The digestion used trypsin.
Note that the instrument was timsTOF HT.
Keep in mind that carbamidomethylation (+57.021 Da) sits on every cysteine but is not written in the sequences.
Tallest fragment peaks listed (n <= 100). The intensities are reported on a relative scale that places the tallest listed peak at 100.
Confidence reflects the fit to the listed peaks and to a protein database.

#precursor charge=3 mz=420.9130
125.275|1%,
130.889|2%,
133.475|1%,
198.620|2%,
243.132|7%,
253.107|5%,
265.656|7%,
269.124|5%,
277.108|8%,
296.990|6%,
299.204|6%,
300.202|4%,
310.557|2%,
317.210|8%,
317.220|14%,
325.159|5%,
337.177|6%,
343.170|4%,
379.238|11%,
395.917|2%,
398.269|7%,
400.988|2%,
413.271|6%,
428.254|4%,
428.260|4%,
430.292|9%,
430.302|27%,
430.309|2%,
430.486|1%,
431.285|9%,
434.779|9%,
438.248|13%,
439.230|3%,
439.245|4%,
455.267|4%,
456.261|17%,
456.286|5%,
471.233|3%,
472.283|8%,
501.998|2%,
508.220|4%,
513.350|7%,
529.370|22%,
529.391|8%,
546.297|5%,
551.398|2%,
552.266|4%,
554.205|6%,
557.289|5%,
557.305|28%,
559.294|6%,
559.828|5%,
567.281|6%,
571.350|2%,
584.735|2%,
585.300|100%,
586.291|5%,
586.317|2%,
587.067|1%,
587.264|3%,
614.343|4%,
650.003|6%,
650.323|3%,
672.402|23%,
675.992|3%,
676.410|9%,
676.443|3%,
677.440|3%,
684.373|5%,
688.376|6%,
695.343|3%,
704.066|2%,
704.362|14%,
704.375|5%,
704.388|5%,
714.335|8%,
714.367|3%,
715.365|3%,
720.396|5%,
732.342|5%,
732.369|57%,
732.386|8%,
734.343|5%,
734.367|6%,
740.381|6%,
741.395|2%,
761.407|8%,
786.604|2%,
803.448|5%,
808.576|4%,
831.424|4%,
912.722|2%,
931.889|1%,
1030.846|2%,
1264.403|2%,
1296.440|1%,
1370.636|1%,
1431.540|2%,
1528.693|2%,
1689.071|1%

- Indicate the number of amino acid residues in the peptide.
  11 amino acid residues.

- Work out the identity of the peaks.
  243.132 internal LE
269.124 b2-NH3
317.220 y3
325.159 b3-H2O
343.170 b3
413.271 y4-NH3
428.260 a4
430.302 y4
438.248 b4-H2O
439.230 b4-NH3
456.261 b4
529.370 y5
557.305 a5
567.281 b5-H2O
585.300 b5
676.443 y6
704.375 a6
714.367 b6-H2O
732.369 b6
803.448 a7
831.424 b7

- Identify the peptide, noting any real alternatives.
  ERGLEFVIGKI
Conf.: near certain, 99%

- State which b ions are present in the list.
  b3, b4, b5, b6 and b7.

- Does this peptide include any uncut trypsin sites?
  2 found, after R2 and K10.

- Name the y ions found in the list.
  y3, y4, y5 and y6.